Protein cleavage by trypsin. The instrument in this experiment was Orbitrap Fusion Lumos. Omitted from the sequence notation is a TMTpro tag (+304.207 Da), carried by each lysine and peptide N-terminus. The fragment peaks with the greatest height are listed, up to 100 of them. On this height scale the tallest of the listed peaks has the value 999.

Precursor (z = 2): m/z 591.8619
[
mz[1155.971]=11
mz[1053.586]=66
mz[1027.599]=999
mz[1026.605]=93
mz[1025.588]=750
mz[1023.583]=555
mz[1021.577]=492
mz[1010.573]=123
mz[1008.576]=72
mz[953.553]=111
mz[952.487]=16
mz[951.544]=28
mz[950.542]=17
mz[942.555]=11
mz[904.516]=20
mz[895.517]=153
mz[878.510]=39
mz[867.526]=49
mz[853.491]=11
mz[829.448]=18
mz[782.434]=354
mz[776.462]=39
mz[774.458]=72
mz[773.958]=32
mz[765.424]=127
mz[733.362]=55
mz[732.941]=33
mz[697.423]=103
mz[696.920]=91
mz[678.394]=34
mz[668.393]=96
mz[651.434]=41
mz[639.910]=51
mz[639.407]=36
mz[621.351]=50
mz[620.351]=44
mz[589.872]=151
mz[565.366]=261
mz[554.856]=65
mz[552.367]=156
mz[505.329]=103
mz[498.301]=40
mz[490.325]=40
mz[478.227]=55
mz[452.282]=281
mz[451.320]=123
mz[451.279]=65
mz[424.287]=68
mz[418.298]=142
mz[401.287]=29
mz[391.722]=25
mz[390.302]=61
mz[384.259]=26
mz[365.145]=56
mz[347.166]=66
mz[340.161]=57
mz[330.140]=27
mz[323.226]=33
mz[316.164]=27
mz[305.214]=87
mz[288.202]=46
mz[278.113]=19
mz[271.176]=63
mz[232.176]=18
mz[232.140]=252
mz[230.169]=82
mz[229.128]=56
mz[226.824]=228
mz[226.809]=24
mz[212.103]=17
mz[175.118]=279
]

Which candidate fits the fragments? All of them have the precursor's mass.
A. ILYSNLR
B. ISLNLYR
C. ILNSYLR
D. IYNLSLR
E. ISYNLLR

E. The number of matched b and y ions is 5 for A, 5 for B, 5 for C, 5 for D and 10 for E.

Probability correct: 0.99
Peak annotations: 782.434 is b4, 175.118 is y1, 895.517 is b5, 418.298 is b1, 765.424 is y6, 505.329 is b2, 668.393 is b3, 305.214 is tag ion, 271.176 is y2-NH3, 390.302 is a1, 867.526 is a5, 288.202 is y2, 498.301 is y4-NH3, 678.394 is y5, 401.287 is y3, 384.259 is y3-NH3